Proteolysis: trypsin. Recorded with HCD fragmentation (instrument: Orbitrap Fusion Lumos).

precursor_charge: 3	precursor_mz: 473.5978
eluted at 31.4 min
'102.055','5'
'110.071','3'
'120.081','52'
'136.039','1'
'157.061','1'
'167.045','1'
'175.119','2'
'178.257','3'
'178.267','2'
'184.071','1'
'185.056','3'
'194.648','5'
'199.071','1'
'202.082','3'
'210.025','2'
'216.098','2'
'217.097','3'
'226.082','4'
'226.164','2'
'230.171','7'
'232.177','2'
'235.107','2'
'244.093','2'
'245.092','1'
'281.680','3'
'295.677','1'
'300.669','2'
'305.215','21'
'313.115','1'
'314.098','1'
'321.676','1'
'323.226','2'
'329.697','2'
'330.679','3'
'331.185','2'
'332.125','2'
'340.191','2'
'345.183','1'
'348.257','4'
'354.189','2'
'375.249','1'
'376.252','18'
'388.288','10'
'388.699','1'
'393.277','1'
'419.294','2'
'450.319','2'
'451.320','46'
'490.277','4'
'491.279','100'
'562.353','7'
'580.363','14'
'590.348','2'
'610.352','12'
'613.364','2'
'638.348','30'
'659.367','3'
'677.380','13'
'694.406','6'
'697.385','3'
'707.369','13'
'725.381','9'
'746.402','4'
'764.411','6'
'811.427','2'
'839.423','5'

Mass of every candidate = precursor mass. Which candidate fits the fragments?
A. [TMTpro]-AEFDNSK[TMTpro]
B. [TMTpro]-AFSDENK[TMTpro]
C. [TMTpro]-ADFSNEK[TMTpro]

C
The number of matched b and y ions is 3 for A, 6 for B and 9 for C.

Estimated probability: 0.99
Peak labels:
  102.055 Imm-E
  120.081 Imm-F
  184.071 internal SN-18
  202.082 internal SN
  216.098 internal NE-28
  217.097 internal FS-18
  226.082 internal NE-18
  226.164 y1^2
  235.107 internal FS
  244.093 internal NE
  281.680 y2-18^2
  305.215 whole tag
  348.257 a1
  376.252 b1
  451.320 y1
  491.279 b2
  562.353 y2-18
  580.363 y2
  610.352 a3
  638.348 b3
  677.380 y3-17
  694.406 y3
  697.385 a4
  707.369 b4-18
  725.381 b4
  764.411 y4-17
  811.427 a5
  839.423 b5